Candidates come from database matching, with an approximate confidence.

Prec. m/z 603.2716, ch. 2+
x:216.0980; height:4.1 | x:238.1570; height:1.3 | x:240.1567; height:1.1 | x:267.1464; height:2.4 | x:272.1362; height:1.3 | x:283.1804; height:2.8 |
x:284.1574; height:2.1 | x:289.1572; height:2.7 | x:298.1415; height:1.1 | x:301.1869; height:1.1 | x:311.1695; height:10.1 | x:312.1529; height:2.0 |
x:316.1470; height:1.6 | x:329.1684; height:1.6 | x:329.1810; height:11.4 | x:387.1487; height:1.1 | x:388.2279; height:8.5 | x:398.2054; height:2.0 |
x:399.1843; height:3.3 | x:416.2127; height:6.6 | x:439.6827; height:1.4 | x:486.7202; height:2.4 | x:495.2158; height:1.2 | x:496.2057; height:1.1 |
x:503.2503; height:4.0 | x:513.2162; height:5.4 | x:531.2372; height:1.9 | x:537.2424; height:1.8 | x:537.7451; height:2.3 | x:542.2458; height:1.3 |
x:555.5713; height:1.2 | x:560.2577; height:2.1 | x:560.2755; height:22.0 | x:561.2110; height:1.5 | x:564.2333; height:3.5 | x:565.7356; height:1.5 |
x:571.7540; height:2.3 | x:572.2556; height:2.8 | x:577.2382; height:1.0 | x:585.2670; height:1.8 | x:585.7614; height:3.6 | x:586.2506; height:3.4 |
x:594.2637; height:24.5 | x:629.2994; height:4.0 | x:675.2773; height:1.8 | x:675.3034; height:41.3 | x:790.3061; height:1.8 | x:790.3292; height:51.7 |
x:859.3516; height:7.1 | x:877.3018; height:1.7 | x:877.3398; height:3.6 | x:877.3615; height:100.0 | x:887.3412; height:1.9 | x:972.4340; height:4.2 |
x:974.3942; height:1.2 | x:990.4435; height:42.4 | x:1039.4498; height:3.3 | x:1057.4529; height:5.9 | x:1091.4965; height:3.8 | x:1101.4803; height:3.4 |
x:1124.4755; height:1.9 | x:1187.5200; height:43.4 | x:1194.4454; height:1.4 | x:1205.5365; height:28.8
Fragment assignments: y2 289.1572 | y3 388.2279 | y4 503.2503 | y5 560.2755 | y6 675.3034 | y7 790.3292 | y8 877.3615 | y9 990.4435 | y10 1091.4965 | b2 216.0980 | b3 329.1810 | b4 416.2127 | b5 531.2372 | y2-NH3 272.1362 | y8-H2O 859.3516 | y9-H2O 972.4340 | y9-H2O^2 486.7202 | y10-H2O^2 537.2424 | b3-H2O 311.1695 | b3-NH3 312.1529 | b4-H2O 398.2054 | b4-NH3 399.1843 | a3 301.1869 | parent-H2O^2 594.2637 | parent 1205.5365 | internal LSD 316.1470 | internal N[+0.9840]GDV 387.1487 | y10-H2O^2 13C 537.7451
Putative peptide: NTLSDN[+0.9840]GDVNR - firm
Mods: deamidation on N6 | Calculated mass: 1204.5320 Da | Matched intensity: 76% | Cleavages seen: 9 of 10 | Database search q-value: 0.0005 | Protein: Nucleotidyl transferase domain-containing protein (Amuc_0031, B2UL89) | Species: Akkermansia muciniphila

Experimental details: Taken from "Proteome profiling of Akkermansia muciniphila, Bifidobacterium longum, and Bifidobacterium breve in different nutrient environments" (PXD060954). Derived from Akkermansia muciniphila ATCC BAA-835. The sample: strain: ATCC BAA-835; treatment: monoculture; medium: BHI base medium; material: cell pellet; time: 24 h. The proteins were cleaved with trypsin. Instrument used: timsTOF Pro.